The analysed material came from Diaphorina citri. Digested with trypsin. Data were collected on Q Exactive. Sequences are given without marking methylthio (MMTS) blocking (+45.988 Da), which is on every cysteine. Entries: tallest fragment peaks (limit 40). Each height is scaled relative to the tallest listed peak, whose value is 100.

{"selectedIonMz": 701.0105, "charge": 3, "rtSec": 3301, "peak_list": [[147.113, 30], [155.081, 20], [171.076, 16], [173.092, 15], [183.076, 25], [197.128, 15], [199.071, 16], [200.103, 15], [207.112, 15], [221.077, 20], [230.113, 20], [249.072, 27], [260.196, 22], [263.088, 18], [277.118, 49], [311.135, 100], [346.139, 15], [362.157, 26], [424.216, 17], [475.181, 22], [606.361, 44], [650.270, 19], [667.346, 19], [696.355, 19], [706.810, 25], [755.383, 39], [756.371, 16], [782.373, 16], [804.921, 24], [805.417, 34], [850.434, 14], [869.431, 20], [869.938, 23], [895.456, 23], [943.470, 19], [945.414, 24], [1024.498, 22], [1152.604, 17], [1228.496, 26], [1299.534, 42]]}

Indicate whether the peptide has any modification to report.
Negative.

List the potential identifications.
1. ESFEVTQQKEIDEFMIK, confident

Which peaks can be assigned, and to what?
y1: 147.113
b2-H2O: 199.071
y2: 260.196
b3-H2O: 346.139
b4-H2O: 475.181
y5: 667.346
y12²⁺: 755.383
y6: 782.373
y13²⁺: 804.921
y13²⁺ M+1: 805.417
y14²⁺: 869.431
y14²⁺ M+1: 869.938
y7: 895.456
y8: 1024.498
y9: 1152.604
Apparently also in the isolation window: EAQLCVLADNCDEPAYKK (3+), giving y5 606.361, y7 850.434, y10 1228.496, y11 1299.534